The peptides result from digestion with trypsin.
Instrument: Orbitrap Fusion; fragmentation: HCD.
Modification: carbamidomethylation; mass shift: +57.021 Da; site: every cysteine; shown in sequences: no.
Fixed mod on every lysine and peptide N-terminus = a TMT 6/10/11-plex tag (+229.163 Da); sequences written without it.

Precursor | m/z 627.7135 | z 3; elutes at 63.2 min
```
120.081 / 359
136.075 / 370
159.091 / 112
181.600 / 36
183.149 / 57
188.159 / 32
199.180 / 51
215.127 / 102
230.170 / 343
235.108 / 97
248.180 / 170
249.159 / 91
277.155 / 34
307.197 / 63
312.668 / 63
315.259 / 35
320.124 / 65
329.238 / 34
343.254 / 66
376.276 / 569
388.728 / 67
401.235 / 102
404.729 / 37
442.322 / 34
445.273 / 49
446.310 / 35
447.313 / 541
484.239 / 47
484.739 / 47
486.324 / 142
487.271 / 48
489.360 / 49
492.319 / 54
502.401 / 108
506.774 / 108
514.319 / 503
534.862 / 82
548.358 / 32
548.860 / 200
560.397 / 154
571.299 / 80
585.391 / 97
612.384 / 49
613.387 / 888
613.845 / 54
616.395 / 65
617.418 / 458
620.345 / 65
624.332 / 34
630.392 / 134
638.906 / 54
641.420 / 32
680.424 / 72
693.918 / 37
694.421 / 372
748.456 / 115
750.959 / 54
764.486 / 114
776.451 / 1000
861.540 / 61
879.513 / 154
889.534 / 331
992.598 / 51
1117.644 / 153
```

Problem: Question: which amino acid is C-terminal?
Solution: Lysine (K).

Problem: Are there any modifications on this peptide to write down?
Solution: No, none.

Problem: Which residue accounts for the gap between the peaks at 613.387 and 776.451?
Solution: The gap equals 163.064 and corresponds to tyrosine (Y), which has a residue mass of 163.063.

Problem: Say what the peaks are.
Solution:
120.081 imm(F)
136.075 imm(Y)
230.170 whole tag
249.159 internal YI-CO
277.155 internal YI
320.124 internal DFG
376.276 y1
401.235 b2
447.313 y2
486.324 a3
514.319 b3
560.397 y3
585.391 a4
613.387 b4
617.418 y4
748.456 a5
764.486 y5
776.451 b5
861.540 a6
879.513 y6
889.534 b6
992.598 y7
1117.644 b8

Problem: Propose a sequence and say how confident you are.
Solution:
#1 GNLVYIIDFGLAK, probability 99%

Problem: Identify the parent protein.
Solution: Casein kinase I isoform delta (Csnk1d, Q06486), residues 142 to 154 (not unique: other genes encoding it, 1).

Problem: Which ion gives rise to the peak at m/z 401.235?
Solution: m/z 401.235 is b2: the first 2 residues (GN), charge 1+.

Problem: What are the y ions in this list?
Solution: y1, y2, y3, y4, y5, y6 and y7.

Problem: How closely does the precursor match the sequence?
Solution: Referenced to the computed m/z of 627.7132, the error is +0.5 ppm.